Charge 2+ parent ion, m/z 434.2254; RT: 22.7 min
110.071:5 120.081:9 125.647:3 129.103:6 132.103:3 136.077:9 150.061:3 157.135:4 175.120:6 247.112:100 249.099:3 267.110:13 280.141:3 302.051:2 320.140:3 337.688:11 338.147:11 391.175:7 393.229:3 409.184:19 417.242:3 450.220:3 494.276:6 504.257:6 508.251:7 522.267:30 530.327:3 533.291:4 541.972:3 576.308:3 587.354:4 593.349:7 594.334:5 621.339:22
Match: EHAALVPM - very strong, 99%
Theoretical neutral mass: 866.4320 Da
Precursor mass error: +4.9 ppm
Share of listed intensity explained: 71%
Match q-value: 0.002
Precursor neutral mass: 866.436 Da
Specificity: one end was not made by the enzyme
Order not shown by the fragments: E1-H2
Peak assignments:
m/z 110.071: imm. H
m/z 150.061: y1
m/z 247.112: y2
m/z 249.099: b2-H2O
m/z 267.110: b2
m/z 280.141: internal HAA
m/z 320.140: b3-H2O
m/z 338.147: b3
m/z 391.175: b4-H2O
m/z 393.229: internal HAAL
m/z 409.184: b4
m/z 494.276: a5
m/z 504.257: b5-H2O
m/z 522.267: b5
m/z 621.339: b6

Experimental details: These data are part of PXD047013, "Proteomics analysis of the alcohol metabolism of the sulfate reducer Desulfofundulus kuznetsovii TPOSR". Organism(s): Desulfofundulus sp. TPOSR. Conditions of this sample: strain: TPOSR (DSM 110707); genome: GCF_011393055.1; material: cells; treatment: lactate (20 mM) as electron donor; time: mid-exponential phase. Proteolysis: trypsin. MS/MS on Orbitrap Exploris 480, fragmentation by HCD.